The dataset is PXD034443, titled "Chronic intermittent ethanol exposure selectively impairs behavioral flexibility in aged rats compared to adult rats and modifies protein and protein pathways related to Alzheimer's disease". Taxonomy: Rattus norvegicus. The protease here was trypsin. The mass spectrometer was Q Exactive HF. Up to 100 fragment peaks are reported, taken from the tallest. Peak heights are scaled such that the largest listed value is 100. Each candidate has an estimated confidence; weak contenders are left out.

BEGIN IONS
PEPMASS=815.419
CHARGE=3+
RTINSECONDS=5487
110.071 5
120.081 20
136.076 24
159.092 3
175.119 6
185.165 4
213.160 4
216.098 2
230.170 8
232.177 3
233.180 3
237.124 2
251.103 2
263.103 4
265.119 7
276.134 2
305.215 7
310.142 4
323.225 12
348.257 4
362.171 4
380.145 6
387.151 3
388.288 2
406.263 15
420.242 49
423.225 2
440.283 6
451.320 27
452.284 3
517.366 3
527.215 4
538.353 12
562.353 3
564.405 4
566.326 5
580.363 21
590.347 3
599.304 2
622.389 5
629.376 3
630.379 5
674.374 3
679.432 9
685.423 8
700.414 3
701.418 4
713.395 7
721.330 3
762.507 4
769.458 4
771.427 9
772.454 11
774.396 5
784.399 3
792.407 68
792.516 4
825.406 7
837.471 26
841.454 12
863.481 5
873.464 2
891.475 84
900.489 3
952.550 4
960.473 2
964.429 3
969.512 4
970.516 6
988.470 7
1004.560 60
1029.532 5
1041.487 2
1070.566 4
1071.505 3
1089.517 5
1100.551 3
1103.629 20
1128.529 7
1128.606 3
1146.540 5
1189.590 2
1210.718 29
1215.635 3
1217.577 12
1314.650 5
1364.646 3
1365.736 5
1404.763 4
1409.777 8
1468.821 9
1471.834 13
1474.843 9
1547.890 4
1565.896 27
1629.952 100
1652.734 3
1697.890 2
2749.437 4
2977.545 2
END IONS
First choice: (tmtpro)-EGYNGYTGAFQC(cam)LVEK(tmtpro)
How sure: 99%
Molecular formula: C97[13C]14H168N22[15N]4O33S | Theoretical neutral mass: 2443.2339 Da | Bonds covered: 11 of 15 | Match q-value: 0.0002 | Measured neutral mass: 2443.235 Da
Peak assignments: 120.08 (imm F) | 136.08 (imm Y) | 305.22 (intact tag) | 406.26 (a1) | 451.32 (y1) | 562.35 (y2-H2O) | 580.36 (y2) | 679.43 (y3) | 792.52 (y4) | 825.41 (b5) | 952.55 (y5) | 960.47 (a6) | 988.47 (b6) | 1071.51 (b7-H2O) | 1089.52 (b7) | 1128.53 (b8-H2O) | 1146.54 (b8) | 1189.59 (a9) | 1217.58 (b9) | 1364.65 (b10) | 1652.73 (b12)